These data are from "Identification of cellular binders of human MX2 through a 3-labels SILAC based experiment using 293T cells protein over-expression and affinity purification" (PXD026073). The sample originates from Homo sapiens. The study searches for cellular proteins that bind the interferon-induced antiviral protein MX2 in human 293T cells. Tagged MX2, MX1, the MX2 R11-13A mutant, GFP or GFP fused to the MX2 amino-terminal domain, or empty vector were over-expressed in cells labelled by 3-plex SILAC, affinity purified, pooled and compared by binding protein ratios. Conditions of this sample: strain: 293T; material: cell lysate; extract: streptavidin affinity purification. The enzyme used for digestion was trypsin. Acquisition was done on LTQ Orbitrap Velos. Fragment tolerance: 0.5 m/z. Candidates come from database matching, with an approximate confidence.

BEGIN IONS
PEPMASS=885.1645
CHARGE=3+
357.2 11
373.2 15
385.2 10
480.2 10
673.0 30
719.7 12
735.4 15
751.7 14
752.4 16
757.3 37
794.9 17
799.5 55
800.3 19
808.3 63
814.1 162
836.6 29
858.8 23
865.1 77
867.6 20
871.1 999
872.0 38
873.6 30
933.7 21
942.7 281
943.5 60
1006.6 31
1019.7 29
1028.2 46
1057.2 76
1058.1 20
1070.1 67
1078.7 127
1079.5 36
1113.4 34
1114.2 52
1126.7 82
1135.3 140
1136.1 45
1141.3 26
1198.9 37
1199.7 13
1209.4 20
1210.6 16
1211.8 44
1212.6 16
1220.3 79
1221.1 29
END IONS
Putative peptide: TIGILTK[Carbamyl]PDLVDKGTEDKVVDVVR (40%); else none of these (60%)
Assignments:
942.7,y17++
814.1,y22+++
1135.3,y20++
1078.7,y19++
1220.3,y22++
1028.2,y18++
757.3,y20+++
673.0,y12++
836.6,y15++
1141.3,b21++